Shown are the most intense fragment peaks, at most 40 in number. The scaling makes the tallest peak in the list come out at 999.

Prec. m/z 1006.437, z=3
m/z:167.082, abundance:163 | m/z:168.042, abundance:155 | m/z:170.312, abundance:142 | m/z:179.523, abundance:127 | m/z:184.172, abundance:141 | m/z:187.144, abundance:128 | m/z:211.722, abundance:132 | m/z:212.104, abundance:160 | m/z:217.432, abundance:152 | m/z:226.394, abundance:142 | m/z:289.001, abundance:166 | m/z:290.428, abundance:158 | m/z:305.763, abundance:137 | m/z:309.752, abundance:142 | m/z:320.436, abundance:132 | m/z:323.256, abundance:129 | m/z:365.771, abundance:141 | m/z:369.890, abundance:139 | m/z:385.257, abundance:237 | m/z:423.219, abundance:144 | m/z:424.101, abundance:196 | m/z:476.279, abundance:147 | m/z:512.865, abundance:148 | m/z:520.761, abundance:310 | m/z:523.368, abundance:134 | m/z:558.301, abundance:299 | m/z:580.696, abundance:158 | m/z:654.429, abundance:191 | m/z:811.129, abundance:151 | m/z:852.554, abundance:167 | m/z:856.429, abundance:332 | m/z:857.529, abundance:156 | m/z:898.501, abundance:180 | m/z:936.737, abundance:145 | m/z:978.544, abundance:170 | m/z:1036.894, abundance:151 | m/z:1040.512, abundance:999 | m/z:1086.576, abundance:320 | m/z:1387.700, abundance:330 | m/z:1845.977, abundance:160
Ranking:
1) TISIDENMEPS[Phospho]PTGDFYPSPNSPAAGSR - 30%
2) TISIDENMEPSPTGDFY[Phospho]PSPNSPAAGSR - 10%
3) TIS[Phospho]IDENMEPSPTGDFYPSPNSPAAGSR - 5%
4) T[Phospho]ISIDENMEPSPTGDFYPSPNSPAAGSR - 5%
The fragments leave the site open.
Observed mass: 3016.289 Da
Assigned peaks, taking the likeliest candidate: a2 187.144; y11^2 520.761; y6 558.301; y9 856.429; y11 1040.512

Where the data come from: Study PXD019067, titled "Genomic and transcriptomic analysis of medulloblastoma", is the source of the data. Species: Mus musculus. Sample details: material: cerebellar neural progenitor cells (primary culture); extract: phosphopeptides. Cleavage enzyme: trypsin. Measured on LTQ Orbitrap Elite.